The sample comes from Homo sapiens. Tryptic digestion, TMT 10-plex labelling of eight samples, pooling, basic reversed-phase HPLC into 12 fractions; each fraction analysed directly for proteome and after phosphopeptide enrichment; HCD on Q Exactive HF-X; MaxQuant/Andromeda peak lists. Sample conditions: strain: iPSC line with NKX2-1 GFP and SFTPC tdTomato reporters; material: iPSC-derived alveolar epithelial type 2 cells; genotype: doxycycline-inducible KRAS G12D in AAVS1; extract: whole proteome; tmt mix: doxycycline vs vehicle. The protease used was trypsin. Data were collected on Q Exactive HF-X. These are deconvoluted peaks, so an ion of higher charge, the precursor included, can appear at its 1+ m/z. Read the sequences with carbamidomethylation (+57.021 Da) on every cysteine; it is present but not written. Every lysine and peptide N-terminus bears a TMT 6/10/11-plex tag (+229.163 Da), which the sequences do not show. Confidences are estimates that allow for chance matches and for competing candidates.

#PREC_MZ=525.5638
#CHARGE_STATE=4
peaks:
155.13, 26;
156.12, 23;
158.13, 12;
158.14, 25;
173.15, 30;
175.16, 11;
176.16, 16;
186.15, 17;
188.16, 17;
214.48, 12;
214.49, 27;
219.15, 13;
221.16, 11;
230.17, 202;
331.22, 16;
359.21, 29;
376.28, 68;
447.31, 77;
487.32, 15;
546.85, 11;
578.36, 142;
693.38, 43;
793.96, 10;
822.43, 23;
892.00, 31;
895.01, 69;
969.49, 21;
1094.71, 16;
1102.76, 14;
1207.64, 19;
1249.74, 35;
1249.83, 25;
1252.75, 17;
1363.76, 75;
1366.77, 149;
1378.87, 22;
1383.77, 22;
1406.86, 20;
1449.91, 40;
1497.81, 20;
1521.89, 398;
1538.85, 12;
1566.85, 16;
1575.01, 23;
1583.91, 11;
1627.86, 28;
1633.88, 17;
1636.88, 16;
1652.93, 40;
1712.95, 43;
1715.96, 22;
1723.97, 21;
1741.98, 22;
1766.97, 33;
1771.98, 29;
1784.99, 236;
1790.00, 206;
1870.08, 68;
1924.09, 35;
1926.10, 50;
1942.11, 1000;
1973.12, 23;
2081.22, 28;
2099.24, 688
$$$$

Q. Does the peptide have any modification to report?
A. The answer is no.

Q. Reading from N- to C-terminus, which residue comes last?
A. Lysine (K)

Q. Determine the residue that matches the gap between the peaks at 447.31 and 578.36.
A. The match is methionine (M): gap 131.05, residue mass 131.04.

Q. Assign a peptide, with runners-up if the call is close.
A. EKGKFEDMAK
Confidence: high, 99%

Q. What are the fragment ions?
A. 230.17 cleaved tag, 331.22 a1, 359.21 b1, 376.28 y1, 447.31 y2, 578.36 y3, 693.38 y4, 822.43 y5, 969.49 y6, 1378.87 a6, 1383.77 y8, 1406.86 b6, 1521.89 b7, 1652.93 b8, 1723.97 b9, 2099.24 parent

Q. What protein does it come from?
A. High mobility group protein B1 (HMGB1, P09429), residues 56 to 65 (shared; other genes: 2).

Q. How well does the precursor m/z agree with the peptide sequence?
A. m/z calculated: 525.5640. Resulting error: -0.3 ppm.

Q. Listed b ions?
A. b1, b6, b7, b8 and b9.